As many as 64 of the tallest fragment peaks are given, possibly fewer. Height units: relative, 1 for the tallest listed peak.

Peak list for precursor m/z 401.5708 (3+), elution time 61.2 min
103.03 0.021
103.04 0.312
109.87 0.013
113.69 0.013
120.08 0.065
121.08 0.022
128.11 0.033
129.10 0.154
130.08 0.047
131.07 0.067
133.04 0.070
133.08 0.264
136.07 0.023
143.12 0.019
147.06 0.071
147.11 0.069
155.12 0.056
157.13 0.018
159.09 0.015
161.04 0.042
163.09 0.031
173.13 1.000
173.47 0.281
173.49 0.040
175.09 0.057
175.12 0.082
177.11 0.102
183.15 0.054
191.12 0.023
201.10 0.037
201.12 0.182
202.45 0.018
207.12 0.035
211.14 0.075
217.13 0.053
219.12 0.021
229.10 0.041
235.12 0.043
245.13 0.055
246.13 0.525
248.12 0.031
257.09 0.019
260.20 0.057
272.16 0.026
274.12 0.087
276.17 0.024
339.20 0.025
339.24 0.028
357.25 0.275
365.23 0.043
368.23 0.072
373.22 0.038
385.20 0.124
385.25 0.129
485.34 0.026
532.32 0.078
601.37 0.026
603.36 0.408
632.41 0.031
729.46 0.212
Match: SLC(+57.02)IPFKPLK (99%)
Elemental formula: C57H95N13O13S
Mass error: +1.1 ppm
Matched intensity: 39%
Bonds covered: 7 of 9
Observed mass: 1201.691 Da
Explained peaks:
103.03 0.021 ?
103.04 0.312 ?
109.87 0.013 ?
113.69 0.013 ?
120.08 0.065 Imm-F
121.08 0.022 ?
128.11 0.033 ?
129.10 0.154 y1-H2O
130.08 0.047 y1-NH3
131.07 0.067 ?
133.04 0.070 Imm-C(cam)
133.08 0.264 ?
136.07 0.023 ?
143.12 0.019 ?
147.06 0.071 ?
147.11 0.069 y1
155.12 0.056 ?
157.13 0.018 ?
159.09 0.015 ?
161.04 0.042 ?
163.09 0.031 ?
173.13 1.000 a2
173.47 0.281 ?
173.49 0.040 ?
175.09 0.057 ?
175.12 0.082 ?
177.11 0.102 ?
183.15 0.054 ?
191.12 0.023 ?
201.10 0.037 ?
201.12 0.182 b2
202.45 0.018 ?
207.12 0.035 ?
211.14 0.075 ?
217.13 0.053 ?
219.12 0.021 ?
229.10 0.041 ?
235.12 0.043 ?
245.13 0.055 ?
246.13 0.525 ?
248.12 0.031 ?
257.09 0.019 ?
260.20 0.057 y2
272.16 0.026 ?
274.12 0.087 ?
276.17 0.024 ?
339.20 0.025 ?
339.24 0.028 y3-H2O
357.25 0.275 y3
365.23 0.043 y6++
368.23 0.072 ?
373.22 0.038 internal PFK
385.20 0.124 ?
385.25 0.129 ?
485.34 0.026 y4
532.32 0.078 ?
601.37 0.026 ?
603.36 0.408 ?
632.41 0.031 y5
729.46 0.212 y6

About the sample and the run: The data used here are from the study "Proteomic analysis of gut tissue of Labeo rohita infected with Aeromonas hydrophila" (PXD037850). Taxon: Labeo rohita. Sample details: material: intestine tissue; treatment: vehicle (PBS injection); time: 48 hours post infection. Cleavage enzyme: trypsin. MS/MS on Orbitrap Fusion, fragmentation by HCD.